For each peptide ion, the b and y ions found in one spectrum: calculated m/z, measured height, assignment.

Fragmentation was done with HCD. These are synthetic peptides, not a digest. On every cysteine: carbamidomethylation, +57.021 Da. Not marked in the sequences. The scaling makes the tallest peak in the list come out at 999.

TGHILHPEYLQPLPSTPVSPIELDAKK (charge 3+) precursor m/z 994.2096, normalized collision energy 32
* 147.1128 -> 20 <y1>
* 275.2078 -> 20 <y2>
* 296.1353 -> 150 <b3>
* 346.2449 -> 70 <y3>
* 409.2194 -> 120 <b4>
* 443.2325 -> 150 <b8++>
* 461.2718 -> 40 <y4>
* 500.7873 -> 30 <y9++>
* 522.3035 -> 170 <b5>
* 524.7642 -> 420 <b9++>
* 574.3559 -> 60 <y5>
* 581.3062 -> 320 <b10++>
* 598.8479 -> 120 <y11++>
* 645.3355 -> 999 <b11++>
* 649.3718 -> 70 <y12++>
* 659.3624 -> 490 <b6>
* 693.8619 -> 260 <b12++>
* 703.3985 -> 70 <y6>
* 741.4141 -> 230 <y14++>
* 750.4039 -> 120 <b13++>
* 816.4825 -> 20 <y7>
* 842.4463 -> 10 <b15++>
* 846.4825 -> 30 <y16++>
* 885.4577 -> 90 <b8>
* 913.5353 -> 280 <y8>
* 1000.5673 -> 270 <y9>
* 1048.5210 -> 140 <b9>
* 1099.6357 -> 50 <y10>
* 1161.6051 -> 330 <b10>
* 1196.6885 -> 639 <y11>
* 1289.6637 -> 649 <b11>
* 1297.7362 -> 60 <y12>
* 1353.7104 -> 20 <b25++>
* 1384.7682 -> 80 <y13>
* 1386.7164 -> 20 <b12>
* 1481.8210 -> 819 <y14>
* 1499.8005 -> 200 <b13>
* 1594.9050 -> 20 <y15>
* 1691.9578 -> 90 <y16>

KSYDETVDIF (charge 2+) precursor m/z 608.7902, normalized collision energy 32
* 166.0863 -> 659 <y1>
* 279.1703 -> 70 <y2>
* 494.2245 -> 50 <b4>
* 623.2672 -> 60 <b5>
* 724.3148 -> 190 <b6>
* 823.3832 -> 130 <b7>
* 938.4102 -> 999 <b8>
* 1051.4943 -> 110 <b9>

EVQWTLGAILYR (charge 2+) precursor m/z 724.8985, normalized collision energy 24
* 175.1190 -> 90 <y1>
* 229.1183 -> 110 <b2>
* 338.1823 -> 150 <y2>
* 357.1768 -> 450 <b3>
* 451.2664 -> 180 <y3>
* 543.2562 -> 100 <b4>
* 546.8137 -> 40 <y9++>
* 564.3504 -> 110 <y4>
* 610.8430 -> 180 <y10++>
* 635.3875 -> 170 <y5>
* 644.3038 -> 70 <b5>
* 692.4090 -> 999 <y6>
* 757.3879 -> 90 <b6>
* 805.4930 -> 539 <y7>
* 885.4465 -> 30 <b8>
* 906.5407 -> 869 <y8>
* 998.5306 -> 50 <b9>
* 1092.6200 -> 769 <y9>
* 1220.6786 -> 180 <y10>

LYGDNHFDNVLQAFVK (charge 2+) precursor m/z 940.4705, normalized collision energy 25
* 147.1128 -> 294 <y1>
* 246.1812 -> 450 <y2>
* 277.1547 -> 98 <b2>
* 393.2496 -> 450 <y3>
* 449.2031 -> 78 <b4>
* 464.2867 -> 509 <y4>
* 563.2460 -> 118 <b5>
* 588.2595 -> 98 <b10++>
* 592.3453 -> 353 <y5>
* 644.8015 -> 39 <b11++>
* 659.3511 -> 157 <y11++>
* 700.3049 -> 490 <b6>
* 705.4294 -> 274 <y6>
* 708.8307 -> 294 <b12++>
* 716.3726 -> 529 <y12++>
* 744.3493 -> 725 <b13++>
* 773.8860 -> 118 <y13++>
* 802.3968 -> 999 <y14++>
* 804.4978 -> 98 <y7>
* 817.8835 -> 313 <b14++>
* 847.3734 -> 313 <b7>
* 867.4177 -> 118 <b15++>
* 883.9285 -> 294 <y15++>
* 918.5407 -> 196 <y8>
* 962.4003 -> 215 <b8>
* 1033.5676 -> 353 <y9>
* 1076.4432 -> 98 <b9>
* 1175.5116 -> 274 <b10>
* 1180.6361 -> 509 <y10>
* 1288.5957 -> 294 <b11>
* 1317.6949 -> 176 <y11>
* 1416.6543 -> 274 <b12>
* 1431.7379 -> 39 <y12>
* 1487.6914 -> 235 <b13>
* 1603.7864 -> 59 <y14>
* 1634.7598 -> 196 <b14>
* 1733.8282 -> 78 <b15>

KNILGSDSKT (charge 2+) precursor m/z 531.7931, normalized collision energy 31
* 120.0655 -> 182 <y1>
* 243.1452 -> 182 <b2>
* 248.1605 -> 272 <y2>
* 335.1925 -> 636 <y3>
* 356.2292 -> 454 <b3>
* 469.3133 -> 636 <b4>
* 472.2640 -> 227 <b9++>
* 594.2729 -> 681 <y6>
* 613.3668 -> 136 <b6>
* 707.3570 -> 772 <y7>
* 728.3937 -> 999 <b7>
* 815.4258 -> 545 <b8>
* 820.4411 -> 363 <y8>
* 934.4840 -> 727 <y9>

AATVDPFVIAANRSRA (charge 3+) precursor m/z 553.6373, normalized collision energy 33
* 143.0815 -> 100 <b2>
* 244.1292 -> 60 <b3>
* 343.1976 -> 10 <b4>
* 429.7488 -> 20 <y8++>
* 479.2831 -> 30 <y9++>
* 552.8173 -> 40 <y10++>
* 601.3436 -> 999 <y11++>
* 658.8571 -> 500 <y12++>
* 708.3913 -> 210 <y13++>
* 758.9152 -> 280 <y14++>
* 785.4285 -> 20 <b15++>
* 794.4337 -> 30 <y15++>

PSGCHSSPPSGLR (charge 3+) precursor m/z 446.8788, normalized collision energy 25
* 175.1190 -> 30 <y1>
* 185.0921 -> 70 <b2>
* 265.1583 -> 40 <y5++>
* 270.1052 -> 200 <b5++>
* 313.6212 -> 270 <b6++>
* 313.6847 -> 999 <y6++>
* 345.2245 -> 30 <y3>
* 357.1372 -> 270 <b7++>
* 357.2007 -> 30 <y7++>
* 405.6636 -> 60 <b8++>
* 432.2565 -> 70 <y4>
* 469.2462 -> 40 <y9++>
* 529.3093 -> 549 <y5>
* 539.2031 -> 100 <b5>
* 549.2615 -> 30 <y10++>
* 577.7722 -> 140 <y11++>
* 621.2882 -> 669 <y12++>
* 626.3621 -> 629 <y6>
* 713.2672 -> 210 <b7>
* 713.3940 -> 210 <y7>
* 800.4261 -> 140 <y8>

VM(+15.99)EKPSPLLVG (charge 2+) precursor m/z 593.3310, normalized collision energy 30
* 175.1077 -> 729 <y2>
* 247.1111 -> 170 <b2>
* 288.1918 -> 90 <y3>
* 376.1537 -> 90 <b3>
* 393.1967 -> 240 <b7++>
* 449.7388 -> 989 <b8++>
* 470.2791 -> 30 <y9++>
* 498.3286 -> 30 <y5>
* 504.2487 -> 70 <b4>
* 506.2808 -> 999 <b9++>
* 555.8150 -> 70 <b10++>
* 601.3014 -> 10 <b5>
* 682.4134 -> 40 <y7>
* 688.3334 -> 110 <b6>
* 810.5084 -> 30 <y8>
* 898.4703 -> 919 <b8>
* 939.5510 -> 90 <y9>
* 1011.5543 -> 909 <b9>